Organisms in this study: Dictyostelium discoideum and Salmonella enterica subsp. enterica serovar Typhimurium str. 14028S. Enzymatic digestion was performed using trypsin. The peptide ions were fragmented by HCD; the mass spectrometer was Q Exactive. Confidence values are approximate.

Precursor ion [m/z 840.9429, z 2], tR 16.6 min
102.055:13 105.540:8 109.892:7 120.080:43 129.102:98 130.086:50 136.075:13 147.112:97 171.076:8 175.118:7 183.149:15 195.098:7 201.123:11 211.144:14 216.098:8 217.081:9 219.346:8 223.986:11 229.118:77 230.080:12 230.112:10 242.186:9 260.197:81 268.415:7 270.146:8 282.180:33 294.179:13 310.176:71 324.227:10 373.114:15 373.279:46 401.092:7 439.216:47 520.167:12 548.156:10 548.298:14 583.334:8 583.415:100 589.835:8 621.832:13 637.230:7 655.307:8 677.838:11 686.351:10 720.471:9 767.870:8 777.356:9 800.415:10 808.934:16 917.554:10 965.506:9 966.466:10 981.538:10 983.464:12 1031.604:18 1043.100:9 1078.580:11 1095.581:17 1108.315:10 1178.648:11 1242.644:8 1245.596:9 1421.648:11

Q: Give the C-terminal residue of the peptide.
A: It is lysine (K).

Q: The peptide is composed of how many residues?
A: The peptide is 14 residues long.

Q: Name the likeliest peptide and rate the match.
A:
* [Gln->pyro-Glu]-QVVEFNM[Oxidation]NHPIILK 0.99

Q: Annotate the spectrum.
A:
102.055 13 Imm-E
105.540 8 ?
109.892 7 ?
120.080 43 Imm-F
129.102 98 y1-H2O
130.086 50 y1-NH3
136.075 13 ?
147.112 97 y1
171.076 8 ?
175.118 7 ?
183.149 15 internal-PI-CO
195.098 7 ?
201.123 11 internal-VE-CO
211.144 14 internal-PI
216.098 8 ?
217.081 9 ?
219.346 8 ?
223.986 11 ?
229.118 77 internal-VE
230.080 12 ?
230.112 10 ?
242.186 9 y2-H2O
260.197 81 y2
268.415 7 ?
270.146 8 ?
282.180 33 a3
294.179 13 ?
310.176 71 b3
324.227 10 internal-PII
373.114 15 ?
373.279 46 y3
401.092 7 ?
439.216 47 b4
520.167 12 ?
548.156 10 ?
548.298 14 y9²⁺
583.334 8 ?
583.415 100 y5
589.835 8 y10-CH4SO²⁺
621.832 13 y10²⁺
637.230 7 ?
655.307 8 ?
677.838 11 y11-NH3²⁺
686.351 10 y11²⁺
720.471 9 y6
767.870 8 b13²⁺
777.356 9 ?
800.415 10 ?
808.934 16 precursor-CH4SO²⁺
917.554 10 y8-CH4SO
965.506 9 ?
966.466 10 ?
981.538 10 y8
983.464 12 ?
1031.604 18 ?
1043.100 9 ?
1078.580 11 y9-NH3
1095.581 17 y9
1108.315 10 ?
1178.648 11 ?
1242.644 8 y10
1245.596 9 ?
1421.648 11 ?

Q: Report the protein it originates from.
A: TNF receptor-associated protein 1 homolog, mitochondrial (trap1, Q86L04, Dictyostelium discoideum), residues 648 to 661.

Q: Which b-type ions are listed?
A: b3, b4 and b13.

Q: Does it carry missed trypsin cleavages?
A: It has none.

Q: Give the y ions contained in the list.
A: y1, y2, y3, y5, y6, y8, y9, y10 and y11.